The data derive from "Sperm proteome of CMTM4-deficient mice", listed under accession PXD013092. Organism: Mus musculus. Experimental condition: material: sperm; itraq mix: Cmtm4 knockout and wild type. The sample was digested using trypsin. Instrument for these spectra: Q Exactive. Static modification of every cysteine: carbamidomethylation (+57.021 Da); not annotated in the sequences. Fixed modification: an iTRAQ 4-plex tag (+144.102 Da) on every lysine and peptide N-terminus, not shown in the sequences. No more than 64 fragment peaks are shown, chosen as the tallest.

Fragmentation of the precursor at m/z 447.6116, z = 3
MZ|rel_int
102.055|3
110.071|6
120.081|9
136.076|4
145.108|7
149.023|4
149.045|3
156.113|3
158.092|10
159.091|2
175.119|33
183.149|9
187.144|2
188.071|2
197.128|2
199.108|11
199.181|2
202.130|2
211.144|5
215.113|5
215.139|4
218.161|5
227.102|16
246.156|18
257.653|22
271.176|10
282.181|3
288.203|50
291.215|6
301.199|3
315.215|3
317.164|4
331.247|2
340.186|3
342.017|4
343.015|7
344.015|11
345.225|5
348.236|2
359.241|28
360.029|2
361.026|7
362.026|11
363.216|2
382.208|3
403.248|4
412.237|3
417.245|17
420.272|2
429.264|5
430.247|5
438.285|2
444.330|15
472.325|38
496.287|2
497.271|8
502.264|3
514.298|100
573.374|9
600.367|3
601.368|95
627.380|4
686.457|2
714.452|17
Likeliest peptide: TLLELIPELR
Conf.: firm
Alternatives: n/a
Calculated monoisotopic mass: 1339.8197 Da | Precursor mass error: -5.0 ppm | Share of listed intensity explained: 78% | Bond coverage: 9 of 9 | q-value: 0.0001 | From protein: Leucine-rich PPR motif-containing protein, mitochondrial (Lrpprc, Q6PB66) | Organism: Mus musculus
Labelled peaks:
  102.055 imm. E
  145.108 cleaved tag
  158.092 y1-NH3
  175.119 y1
  183.149 int IP-CO
  199.108 int PE-CO
  211.144 int IP
  218.161 a1
  227.102 int PE
  246.156 b1
  257.653 y4^2
  271.176 y2-NH3
  288.203 y2
  331.247 a2
  340.186 int IPE
  359.241 b2
  417.245 y3
  444.330 a3
  472.325 b3
  496.287 y4-H2O
  497.271 y4-NH3
  514.298 y4
  573.374 a4
  601.368 b4
  627.380 y5
  686.457 a5
  714.452 b5